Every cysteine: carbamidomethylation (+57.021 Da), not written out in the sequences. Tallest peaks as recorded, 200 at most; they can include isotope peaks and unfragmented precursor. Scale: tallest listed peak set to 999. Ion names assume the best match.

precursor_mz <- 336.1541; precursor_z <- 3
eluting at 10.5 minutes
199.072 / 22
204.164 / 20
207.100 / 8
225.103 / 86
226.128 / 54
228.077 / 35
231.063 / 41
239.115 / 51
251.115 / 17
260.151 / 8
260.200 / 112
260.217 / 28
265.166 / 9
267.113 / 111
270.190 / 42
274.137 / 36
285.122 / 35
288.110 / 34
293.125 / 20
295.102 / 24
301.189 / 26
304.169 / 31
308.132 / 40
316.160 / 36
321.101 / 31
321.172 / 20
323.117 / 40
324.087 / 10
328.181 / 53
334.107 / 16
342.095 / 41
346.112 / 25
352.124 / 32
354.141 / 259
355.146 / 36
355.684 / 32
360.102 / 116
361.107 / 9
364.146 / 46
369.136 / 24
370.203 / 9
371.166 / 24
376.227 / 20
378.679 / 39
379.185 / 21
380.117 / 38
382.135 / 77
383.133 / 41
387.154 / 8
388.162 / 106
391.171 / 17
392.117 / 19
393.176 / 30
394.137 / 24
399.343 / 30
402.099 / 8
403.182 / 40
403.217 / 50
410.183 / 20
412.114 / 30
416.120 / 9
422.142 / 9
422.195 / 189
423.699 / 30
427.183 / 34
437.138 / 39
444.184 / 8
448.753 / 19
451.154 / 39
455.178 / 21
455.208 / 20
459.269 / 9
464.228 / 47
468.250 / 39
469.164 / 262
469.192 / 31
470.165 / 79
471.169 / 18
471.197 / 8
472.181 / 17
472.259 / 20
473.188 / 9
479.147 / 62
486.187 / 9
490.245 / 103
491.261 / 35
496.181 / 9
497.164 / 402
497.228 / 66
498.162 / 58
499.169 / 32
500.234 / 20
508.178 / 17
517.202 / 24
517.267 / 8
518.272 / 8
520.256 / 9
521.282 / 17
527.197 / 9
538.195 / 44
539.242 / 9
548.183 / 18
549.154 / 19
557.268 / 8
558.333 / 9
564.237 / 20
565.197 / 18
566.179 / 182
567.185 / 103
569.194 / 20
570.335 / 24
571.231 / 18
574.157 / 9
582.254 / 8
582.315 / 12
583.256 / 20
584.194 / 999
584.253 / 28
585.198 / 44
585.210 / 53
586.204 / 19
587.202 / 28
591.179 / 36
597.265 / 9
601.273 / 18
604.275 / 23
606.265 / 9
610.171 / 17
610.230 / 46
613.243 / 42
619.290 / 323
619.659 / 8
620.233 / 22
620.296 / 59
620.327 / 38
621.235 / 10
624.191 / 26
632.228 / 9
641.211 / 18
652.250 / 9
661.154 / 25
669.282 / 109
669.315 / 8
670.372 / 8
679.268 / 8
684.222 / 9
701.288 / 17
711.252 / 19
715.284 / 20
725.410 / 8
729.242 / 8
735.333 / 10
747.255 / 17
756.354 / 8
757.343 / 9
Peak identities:
260.200 → y2 +IK
490.245 → y4 +DD
619.290 → y5 +E
207.100 → y5+++
756.354 → y6 +H
378.679 → y6++
422.195 → y7++ +S
388.162 → b3 +YSH
517.202 → b4 +E
632.228 → b5 +D
747.255 → b6 +D
601.273 → y5-H2O
729.242 → b6-H2O
620.296 → y5 M+1
Plausible peptides:
#1 YSHEDDIK 99%
Chemical formula: C43H63N11O17
Calculated mass: 1005.4403 Da
Precursor mass error: +0.1 ppm
Share of listed intensity explained: 15%
Bond coverage: 6 of 7
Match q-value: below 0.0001
Order not shown by the fragments: I7-K8

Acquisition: Taxonomy: Flavobacterium sp. F52. Sample conditions: strain: DSM2064 (UW101); material: whole cells; medium: minimal A medium with xyloglucan. The peptides come from proteins digested with trypsin. Spectrometer: Orbitrap Fusion.